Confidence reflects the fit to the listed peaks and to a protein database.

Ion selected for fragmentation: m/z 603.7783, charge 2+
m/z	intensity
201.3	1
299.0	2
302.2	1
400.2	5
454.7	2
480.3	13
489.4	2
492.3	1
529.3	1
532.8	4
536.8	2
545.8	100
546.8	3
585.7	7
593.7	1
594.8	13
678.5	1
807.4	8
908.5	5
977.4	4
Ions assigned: y2 at 299.0, y3 at 400.2, b2 at 492.3, b5 at 807.4, b6 at 908.5, y2-H3PO4 at 201.3, y3-H3PO4 at 302.2, b7-H3PO4 at 977.4, precursor-H2O^2 at 594.8
Ranking:
- [TMT6plex]-YVDAETS[Phospho]L (prob. 99%)
Mods: a TMT 6/10/11-plex tag on the N-terminus and phosphorylation on S7 | Elemental formula: C47[13C]4H81N9[15N]O21P | Error: +0.0 ppm | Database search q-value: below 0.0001 | Protein match: Sodium bicarbonate cotransporter 3 (SLC4A7, Q9Y6M7) | Location: 1207-1214 | Order taken from the database: Y1-V2, D3-E5, S7-L8

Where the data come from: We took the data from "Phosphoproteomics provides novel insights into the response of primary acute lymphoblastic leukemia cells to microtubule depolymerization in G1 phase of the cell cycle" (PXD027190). The sample originates from Homo sapiens. Experimental condition: strain: ALL-5 primary acute lymphoblastic leukemia cells; material: cells (G1 phase, elutriated); health: acute lymphoblastic leukemia; medium: Iscove's Modified Dulbecco's Medium with supplements; extract: phosphopeptide enriched (TiO2 and Fe-NTA). The sample was digested using trypsin. Mass spectrometer: Orbitrap Fusion Lumos. Fragment masses are of low resolution, good to about 0.5 m/z.